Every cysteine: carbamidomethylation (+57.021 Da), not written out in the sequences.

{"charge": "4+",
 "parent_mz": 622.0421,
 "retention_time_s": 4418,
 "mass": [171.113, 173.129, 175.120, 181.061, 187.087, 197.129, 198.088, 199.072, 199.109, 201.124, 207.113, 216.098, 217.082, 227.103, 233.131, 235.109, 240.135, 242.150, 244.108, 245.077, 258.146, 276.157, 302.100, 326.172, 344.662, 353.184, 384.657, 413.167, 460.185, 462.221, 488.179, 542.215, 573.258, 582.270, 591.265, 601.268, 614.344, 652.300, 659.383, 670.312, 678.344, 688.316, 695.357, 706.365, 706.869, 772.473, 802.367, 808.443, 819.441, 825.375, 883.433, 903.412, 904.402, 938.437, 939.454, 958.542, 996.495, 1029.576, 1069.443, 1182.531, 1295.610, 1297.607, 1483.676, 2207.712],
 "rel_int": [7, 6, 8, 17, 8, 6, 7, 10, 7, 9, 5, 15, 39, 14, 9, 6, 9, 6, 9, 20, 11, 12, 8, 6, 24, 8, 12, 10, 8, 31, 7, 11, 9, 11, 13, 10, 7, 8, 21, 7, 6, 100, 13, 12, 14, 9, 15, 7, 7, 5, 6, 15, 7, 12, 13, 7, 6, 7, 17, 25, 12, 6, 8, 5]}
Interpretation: DEGWLAEHMLIMGVTNPEGEEK
Confidence: confident
Mods: none
Intensity explained: 61%
Backbone bonds with an ion: 14 of 21
Order taken from the database: D1-E2, A6-M9, M12-G13, G19-E20, E21-K22
Fragment annotation: y2 = 276.157; y4 = 462.221; y5 = 591.265; y6 = 688.316; y6++ = 344.662; y7 = 802.367; y8 = 903.412; b2 = 245.077; b3 = 302.100; b4 = 488.179; b5 = 601.268; b9 = 1069.443; b10 = 1182.531; b11 = 1295.610; b13 = 1483.676; y2-H2O = 258.146; y5-H2O = 573.258; y6-H2O = 670.312; a2 = 217.082; a4 = 460.185; internal VT-CO = 173.129; internal TN-H2O = 198.088; internal PE-CO = 199.109; internal VT = 201.124; internal TN = 216.098; internal PE = 227.103; internal GW = 244.108; internal PEGE = 413.167; internal PEGEE = 542.215

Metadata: Peptides were produced with trypsin as the protease. The peptide ions were fragmented by HCD.